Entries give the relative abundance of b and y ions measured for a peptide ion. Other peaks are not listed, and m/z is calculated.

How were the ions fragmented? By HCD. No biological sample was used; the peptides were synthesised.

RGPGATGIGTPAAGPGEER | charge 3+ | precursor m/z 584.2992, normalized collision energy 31
- 175.119 | 5.6 y1+
- 294.143 | 14.3 y5++
- 299.159 | 4.7 b7++
- 304.162 | 12.4 y2+
- 322.654 | 6.4 y6++
- 355.701 | 5.5 b8++
- 358.172 | 1.0 y7++
- 368.204 | 0.7 b4+
- 384.212 | 8.4 b9++
- 433.204 | 3.4 y3+
- 434.735 | 10.9 b10++
- 439.241 | 4.5 b5+
- 442.217 | 88.0 y9++
- 483.262 | 3.8 b11++
- 490.226 | 5.7 y4+
- 492.741 | 4.0 y10++
- 518.780 | 3.6 b12++
- 540.289 | 5.2 b6+
- 554.299 | 1.4 b13++
- 587.278 | 36.1 y5+
- 597.310 | 48.5 b7+
- 644.300 | 69.6 y6+
- 710.394 | 36.4 b8+
- 715.337 | 70.1 y7+
- 767.416 | 42.9 b9+
- 786.374 | 41.4 y8+
- 868.464 | 73.2 b10+
- 883.427 | 100.0 y9+
- 984.474 | 2.6 y10+
- 1036.553 | 3.0 b12+
- 1041.496 | 6.3 y11+
- 1107.591 | 2.0 b13+
- 1164.612 | 2.3 b14+

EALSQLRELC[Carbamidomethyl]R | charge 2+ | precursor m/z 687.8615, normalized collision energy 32
- 175.119 | 94.1 y1+
- 201.087 | 61.0 b2+
- 448.234 | 32.9 y3+
- 529.262 | 11.2 b5+
- 531.280 | 21.4 y8++
- 577.276 | 21.6 y4+
- 623.340 | 100.0 y10++
- 642.346 | 43.8 b6+
- 927.489 | 29.4 b8+
- 1040.573 | 18.6 b9+
- 1200.604 | 27.6 b10+

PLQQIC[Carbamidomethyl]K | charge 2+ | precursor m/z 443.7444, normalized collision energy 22
- 147.113 | 17.2 y1+
- 211.144 | 59.8 b2+
- 307.143 | 23.6 y2+
- 338.676 | 4.6 y5++
- 339.203 | 21.0 b3+
- 395.218 | 6.3 y6++
- 420.228 | 12.2 y3+
- 467.261 | 14.1 b4+
- 548.286 | 24.3 y4+
- 580.345 | 12.7 b5+
- 676.345 | 100.0 y5+
- 740.376 | 10.7 b6+
- 789.429 | 43.2 y6+

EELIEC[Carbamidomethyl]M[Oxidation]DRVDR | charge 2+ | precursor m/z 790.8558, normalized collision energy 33
- 175.119 | 100.0 y1+
- 259.092 | 40.8 b2+
- 290.146 | 7.6 y2+
- 372.177 | 37.2 b3+
- 389.214 | 9.2 y3+
- 484.208 | 10.9 y7++
- 485.261 | 6.2 b4+
- 545.315 | 12.9 y4+
- 661.813 | 12.0 y10++
- 1036.396 | 4.4 b8+
- 1406.593 | 20.1 b11+

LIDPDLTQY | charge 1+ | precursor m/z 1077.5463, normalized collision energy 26
- 227.175 | 2.5 b2+
- 310.140 | 8.5 y2+
- 342.202 | 10.9 b3+
- 411.187 | 12.9 y3+
- 439.255 | 8.6 b4+
- 554.282 | 34.7 b5+
- 667.366 | 66.0 b6+
- 736.351 | 100.0 y6+
- 768.414 | 58.8 b7+
- 851.378 | 37.1 y7+
- 896.472 | 40.2 b8+
- 964.462 | 0.7 y8+

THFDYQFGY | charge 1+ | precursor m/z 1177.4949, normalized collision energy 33
- 182.081 | 2.3 y1+
- 239.114 | 100.0 b2+
- 386.182 | 44.3 b3+
- 501.209 | 54.0 b4+
- 664.273 | 20.7 b5+
- 792.320 | 24.8 y6+
- 792.331 | 24.8 b6+
- 939.388 | 5.2 y7+
- 939.400 | 5.2 b7+
- 996.421 | 2.5 b8+
- 1076.447 | 2.3 y8+

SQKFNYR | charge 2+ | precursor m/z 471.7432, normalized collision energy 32
- 175.119 | 13.2 y1+
- 216.098 | 25.8 b2+
- 338.182 | 7.3 y2+
- 344.193 | 1.3 b3+
- 364.198 | 16.7 y5++
- 428.227 | 1.4 y6++
- 452.225 | 26.5 y3+
- 491.261 | 3.3 b4+
- 599.294 | 100.0 y4+
- 605.304 | 0.3 b5+
- 727.389 | 93.3 y5+
- 855.447 | 1.0 y6+

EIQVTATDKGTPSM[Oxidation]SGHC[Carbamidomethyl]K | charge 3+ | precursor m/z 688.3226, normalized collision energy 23
- 243.134 | 17.9 b2+
- 371.193 | 28.1 b3+
- 460.192 | 29.4 y8++
- 470.261 | 13.0 b4+
- 571.309 | 5.8 b5+
- 660.787 | 4.5 y12++
- 711.311 | 31.5 y13++
- 746.830 | 39.5 y14++
- 797.353 | 100.0 y15++
- 846.888 | 60.7 y16++
- 878.912 | 5.1 b17++
- 910.917 | 52.2 y17++
- 919.376 | 16.5 y8+
- 1144.584 | 6.1 b11+

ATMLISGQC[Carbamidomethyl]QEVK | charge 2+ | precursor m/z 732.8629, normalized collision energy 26
- 147.113 | 13.5 y1+
- 304.133 | 27.8 b3+
- 417.217 | 40.1 b4+
- 530.301 | 11.2 b5+
- 663.313 | 8.5 y5+
- 848.393 | 26.8 y7+
- 935.425 | 100.0 y8+
- 1048.509 | 48.5 y9+
- 1161.593 | 14.9 y10+